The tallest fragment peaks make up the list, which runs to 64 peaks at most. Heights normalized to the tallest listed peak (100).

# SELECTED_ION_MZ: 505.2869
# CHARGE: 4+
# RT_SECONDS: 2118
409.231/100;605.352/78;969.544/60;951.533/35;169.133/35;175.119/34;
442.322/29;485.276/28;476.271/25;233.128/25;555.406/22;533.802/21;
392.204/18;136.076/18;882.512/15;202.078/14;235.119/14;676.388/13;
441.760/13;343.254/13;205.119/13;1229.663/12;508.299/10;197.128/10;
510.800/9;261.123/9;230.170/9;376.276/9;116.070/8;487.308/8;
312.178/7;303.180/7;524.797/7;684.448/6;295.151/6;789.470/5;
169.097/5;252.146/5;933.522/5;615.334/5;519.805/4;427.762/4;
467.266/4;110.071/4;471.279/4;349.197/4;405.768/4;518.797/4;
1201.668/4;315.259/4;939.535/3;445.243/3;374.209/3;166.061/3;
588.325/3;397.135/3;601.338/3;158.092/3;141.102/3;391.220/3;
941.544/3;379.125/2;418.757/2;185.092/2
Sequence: [+229.1629]-IVLET[-18.0106]DSPYLAPVPHR (low) / [+229.1629]-IVLETD[-18.0106]SPYLAPVPHR (very low) / [+229.1629]-IVLETDS[-18.0106]PYLAPVPHR (very low)
Neutral mass: 2017.118 Da
Fragment matches (best match): y3 at 409.23; y5 at 605.35; b7 at 969.54; b7-H2O at 951.53; internal-PV-CO at 169.13; y1 at 175.12; b2 at 442.32; internal-PY-CO at 233.13; b3 at 555.41; y3-NH3 at 392.20; imm Y at 136.08; b6 at 882.51; internal-PH at 235.12; y6 at 676.39; b1 at 343.25; y3(2+) at 205.12; b9 at 1229.66; y4 at 508.30; internal-PV at 197.13; internal-PY at 261.12; cleaved tag at 230.17; y2 at 312.18; y5(2+) at 303.18; b4 at 684.45; y2-NH3 at 295.15; y7 at 789.47; internal-AP at 169.10; imm H at 110.07; a9 at 1201.67; a1 at 315.26; internal-PYLA at 445.24; internal-PYL at 374.21; y5-NH3 at 588.33; y1-NH3 at 158.09; internal-AP-CO at 141.10; y3-H2O at 391.22; a7 at 941.54; internal-SP at 185.09

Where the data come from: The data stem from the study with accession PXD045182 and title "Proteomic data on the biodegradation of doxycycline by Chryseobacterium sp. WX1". Species sampled: Chryseobacterium sp. P567. The sample: strain: WX1; material: cells; time: 24 h; medium: doxycycline degradation medium. The proteins had been digested by trypsin. Instrument: Orbitrap Exploris 480, HCD.